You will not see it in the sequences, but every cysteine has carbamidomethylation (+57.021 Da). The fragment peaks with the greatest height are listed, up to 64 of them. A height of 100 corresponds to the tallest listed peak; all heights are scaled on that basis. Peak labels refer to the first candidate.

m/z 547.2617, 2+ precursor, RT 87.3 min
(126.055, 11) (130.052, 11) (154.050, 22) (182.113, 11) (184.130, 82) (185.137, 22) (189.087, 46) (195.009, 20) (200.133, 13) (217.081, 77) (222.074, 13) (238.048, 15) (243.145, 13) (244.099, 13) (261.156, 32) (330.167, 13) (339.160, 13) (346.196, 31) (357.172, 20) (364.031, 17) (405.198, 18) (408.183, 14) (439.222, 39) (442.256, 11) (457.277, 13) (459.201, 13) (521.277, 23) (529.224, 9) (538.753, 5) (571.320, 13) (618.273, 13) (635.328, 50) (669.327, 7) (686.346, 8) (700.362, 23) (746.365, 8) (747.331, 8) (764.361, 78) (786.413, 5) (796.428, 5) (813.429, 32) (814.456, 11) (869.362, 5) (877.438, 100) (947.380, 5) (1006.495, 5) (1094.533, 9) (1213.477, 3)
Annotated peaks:
261.156,y2 +NK
408.183,y3 +M[Oxidation]
521.277,y4 +L
635.328,y5 +N
764.361,y6 +E
877.438,y7 +L
439.222,y7^2
1006.495,y8 +E
217.081,b2 +SE
330.167,b3 +L
459.201,b4 +E
686.346,b6 +NL
243.145,y2-18
457.277,y4-64
571.320,y5-64
700.362,y6-64
747.331,y6-17
189.087,a2
538.753,precursor-17^2
Leading candidate: SELENLM[Oxidation]NK (99%)
Chemical formula: C44H76N12O18S | Theoretical neutral mass: 1092.5121 Da | Error: -3.0 ppm | Intensity explained: 56% | Bonds covered: 7 of 8 | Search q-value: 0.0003 | Observed mass: 1092.509 Da

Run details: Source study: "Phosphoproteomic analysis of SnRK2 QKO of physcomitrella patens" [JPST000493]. Sample conditions: organism: Physcomitrella patens. The sample was digested using trypsin. The peptides were measured on TripleTOF 5600.